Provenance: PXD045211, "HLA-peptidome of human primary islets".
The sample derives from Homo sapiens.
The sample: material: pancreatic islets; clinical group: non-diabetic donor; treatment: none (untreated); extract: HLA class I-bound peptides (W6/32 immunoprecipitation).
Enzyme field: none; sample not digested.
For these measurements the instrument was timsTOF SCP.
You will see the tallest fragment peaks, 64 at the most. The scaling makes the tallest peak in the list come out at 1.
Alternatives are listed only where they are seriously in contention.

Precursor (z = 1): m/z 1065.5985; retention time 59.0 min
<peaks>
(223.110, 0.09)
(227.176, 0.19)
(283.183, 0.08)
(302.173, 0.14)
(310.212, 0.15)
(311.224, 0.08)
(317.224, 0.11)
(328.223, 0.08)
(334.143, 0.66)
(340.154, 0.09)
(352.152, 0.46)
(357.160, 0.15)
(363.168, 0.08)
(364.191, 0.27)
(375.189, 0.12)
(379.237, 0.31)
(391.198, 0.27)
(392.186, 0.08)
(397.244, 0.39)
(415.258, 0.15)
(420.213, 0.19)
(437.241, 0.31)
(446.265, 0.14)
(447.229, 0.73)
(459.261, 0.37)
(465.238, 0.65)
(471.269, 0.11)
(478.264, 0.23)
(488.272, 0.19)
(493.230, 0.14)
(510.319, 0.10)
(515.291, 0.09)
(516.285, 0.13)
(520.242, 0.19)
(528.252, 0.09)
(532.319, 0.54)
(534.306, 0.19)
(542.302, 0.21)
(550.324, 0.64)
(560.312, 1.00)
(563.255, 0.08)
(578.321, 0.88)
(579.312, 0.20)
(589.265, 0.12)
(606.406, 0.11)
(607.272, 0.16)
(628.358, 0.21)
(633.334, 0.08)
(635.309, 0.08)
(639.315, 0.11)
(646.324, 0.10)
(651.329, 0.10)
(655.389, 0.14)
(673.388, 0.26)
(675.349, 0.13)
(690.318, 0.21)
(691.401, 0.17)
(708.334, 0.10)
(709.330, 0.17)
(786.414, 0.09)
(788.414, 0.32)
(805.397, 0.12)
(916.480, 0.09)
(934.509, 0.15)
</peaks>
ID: ILTSYINEL - high
Mods: none
Elemental formula: C49H80N10O16
Monoisotopic mass: 1064.5754 Da
Mass error: +14.9 ppm
From protein: Spatacsin (SPG11, Q96JI7)
Residues: 642-650
Taxon: Homo sapiens
Stretches of unproven order: N7-L9
Peak annotations:
m/z 227.176: b2
m/z 302.173: int. LTS
m/z 328.223: b3
m/z 334.143: int. TSY-H2O
m/z 352.152: int. TSY
m/z 364.191: int. SYI
m/z 375.189: y3
m/z 391.198: int. YIN
m/z 397.244: b4-H2O
m/z 415.258: b4
m/z 465.238: int. LTSY
m/z 488.272: y4
m/z 520.242: int. YINE
m/z 550.324: a5
m/z 560.312: b5-H2O
m/z 578.321: b5
m/z 633.334: y5-H2O
m/z 651.329: y5
m/z 673.388: b6-H2O
m/z 691.401: b6
m/z 788.414: b7-NH3
m/z 916.480: b8-H2O